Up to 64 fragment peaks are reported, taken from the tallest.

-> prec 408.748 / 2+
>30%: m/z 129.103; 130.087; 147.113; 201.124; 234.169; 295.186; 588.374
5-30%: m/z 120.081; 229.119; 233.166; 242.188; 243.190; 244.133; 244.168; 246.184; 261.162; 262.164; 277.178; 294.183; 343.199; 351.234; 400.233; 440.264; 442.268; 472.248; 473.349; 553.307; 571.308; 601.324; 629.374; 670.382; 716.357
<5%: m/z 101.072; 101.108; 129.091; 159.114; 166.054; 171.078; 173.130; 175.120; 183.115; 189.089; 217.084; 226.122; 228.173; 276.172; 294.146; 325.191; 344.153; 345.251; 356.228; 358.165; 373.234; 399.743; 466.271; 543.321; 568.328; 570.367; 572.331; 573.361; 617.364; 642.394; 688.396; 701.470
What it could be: {"DIDKVVK": 0.99}
Modified residues: none
Chemical formula: C36H65N9O12
Matched intensity: 57%
Source protein: Inosine-5'-monophosphate dehydrogenase (guaB, Q72D85)
Location: 199-205
Organism: Nitratidesulfovibrio vulgaris
Precursor neutral mass: 815.481 Da
Peak assignments:
101.108 → Imm-K
129.103 → y1-H2O
130.087 → y1-NH3
147.113 → y1
201.124 → a2
228.173 → y2-H2O
229.119 → b2
244.133 → internal DK
246.184 → y2
343.199 → internal DKV
345.251 → y3
351.234 → y6²⁺
399.743 → parent-H2O²⁺
400.233 → parent-NH3²⁺
442.268 → internal DKVV
472.248 → b4
473.349 → y4
543.321 → a5
553.307 → b5-H2O
570.367 → y5-H2O
571.308 → b5
588.374 → y5
670.382 → b6

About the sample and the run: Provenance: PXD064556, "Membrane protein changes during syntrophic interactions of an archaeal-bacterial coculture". The study covers Nitratidesulfovibrio vulgaris str. Hildenborough and Methanococcus maripaludis S2. Sample details: material: whole cells; medium: CCMA medium, anaerobic, 37 °C; time: stationary phase. The protease used was trypsin. Acquisition: HCD on Orbitrap Exploris 480.